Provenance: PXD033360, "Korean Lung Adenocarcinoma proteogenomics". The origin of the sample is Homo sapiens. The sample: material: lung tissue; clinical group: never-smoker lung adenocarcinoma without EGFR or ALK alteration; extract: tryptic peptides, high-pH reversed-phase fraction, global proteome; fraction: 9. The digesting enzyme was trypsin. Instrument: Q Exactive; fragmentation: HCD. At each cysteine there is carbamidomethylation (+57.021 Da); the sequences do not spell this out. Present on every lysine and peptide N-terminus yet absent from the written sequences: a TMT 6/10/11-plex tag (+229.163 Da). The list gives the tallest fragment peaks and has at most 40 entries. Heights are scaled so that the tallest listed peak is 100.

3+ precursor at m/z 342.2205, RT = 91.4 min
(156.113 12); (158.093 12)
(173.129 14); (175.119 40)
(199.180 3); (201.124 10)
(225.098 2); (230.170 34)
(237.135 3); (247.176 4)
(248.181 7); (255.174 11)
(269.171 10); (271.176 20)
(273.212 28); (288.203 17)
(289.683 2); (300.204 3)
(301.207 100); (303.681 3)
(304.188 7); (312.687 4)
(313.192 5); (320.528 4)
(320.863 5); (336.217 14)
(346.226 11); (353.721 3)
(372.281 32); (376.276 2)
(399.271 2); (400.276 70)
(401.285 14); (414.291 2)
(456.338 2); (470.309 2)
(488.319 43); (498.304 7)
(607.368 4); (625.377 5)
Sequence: AVHSILR
Confidence: very strong, 99%
PTMs: only the fixed ones; Error: +0.5 ppm; Explained intensity: 87%; Cleavages seen: 6 of 6; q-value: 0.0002
Peak assignments: 158.09 (y1-NH3), 173.13 (internal SI-CO), 175.12 (y1), 201.12 (internal SI), 225.10 (internal HS), 230.17 (intact tag), 237.14 (internal VH), 269.17 (b3(2+)), 271.18 (y2-NH3), 273.21 (a1), 288.20 (y2), 301.21 (b1), 303.68 (b4-H2O(2+)), 304.19 (y5-H2O(2+)), 312.69 (b4(2+)), 313.19 (y5(2+)), 336.22 (precursor-H2O(3+)), 353.72 (y6-H2O(2+)), 372.28 (a2), 400.28 (b2), 401.29 (y3), 470.31 (y4-H2O), 488.32 (y4), 607.37 (y5-H2O), 625.38 (y5)